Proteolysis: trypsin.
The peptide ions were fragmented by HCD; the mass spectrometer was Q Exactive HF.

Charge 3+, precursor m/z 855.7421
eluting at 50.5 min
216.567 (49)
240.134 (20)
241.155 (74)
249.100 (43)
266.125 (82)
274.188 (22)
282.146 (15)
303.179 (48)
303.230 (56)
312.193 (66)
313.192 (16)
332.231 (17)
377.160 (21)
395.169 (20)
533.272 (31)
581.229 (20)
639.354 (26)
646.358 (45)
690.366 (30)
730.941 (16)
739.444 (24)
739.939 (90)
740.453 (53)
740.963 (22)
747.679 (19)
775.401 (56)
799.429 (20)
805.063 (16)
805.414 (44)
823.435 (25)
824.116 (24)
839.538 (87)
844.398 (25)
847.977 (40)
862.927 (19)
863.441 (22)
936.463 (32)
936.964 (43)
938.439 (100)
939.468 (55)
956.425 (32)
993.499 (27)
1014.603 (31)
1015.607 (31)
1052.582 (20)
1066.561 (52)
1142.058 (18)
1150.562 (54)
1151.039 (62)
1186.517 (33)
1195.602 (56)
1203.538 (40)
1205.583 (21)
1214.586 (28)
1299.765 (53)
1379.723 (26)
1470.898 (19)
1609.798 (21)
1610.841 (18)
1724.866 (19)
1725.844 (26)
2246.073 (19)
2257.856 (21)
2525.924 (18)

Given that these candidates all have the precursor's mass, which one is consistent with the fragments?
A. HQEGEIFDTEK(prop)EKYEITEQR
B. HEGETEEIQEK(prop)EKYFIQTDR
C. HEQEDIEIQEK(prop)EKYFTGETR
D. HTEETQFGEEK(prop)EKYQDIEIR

Candidate A: HQEGEIFDTEK(prop)EKYEITEQR.

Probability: 0.90
Labelled peaks:
mz,ion
249.100,b2-NH3
266.125,b2
303.179,y2
377.160,b3-H2O
395.169,b3
533.272,y4
581.229,b5
646.358,y5
690.366,y10^2+
775.401,y6
805.414,y12^2+
862.927,y13^2+
936.463,y14^2+
936.964,y14^2+ 13C
956.425,b8
1066.561,y8
1142.058,y18-NH3^2+
1150.562,y18^2+
1186.517,b10
1195.602,y9
1205.583,y19-H2O^2+
1214.586,y19^2+
1379.723,y10
1609.798,y12
1724.866,y13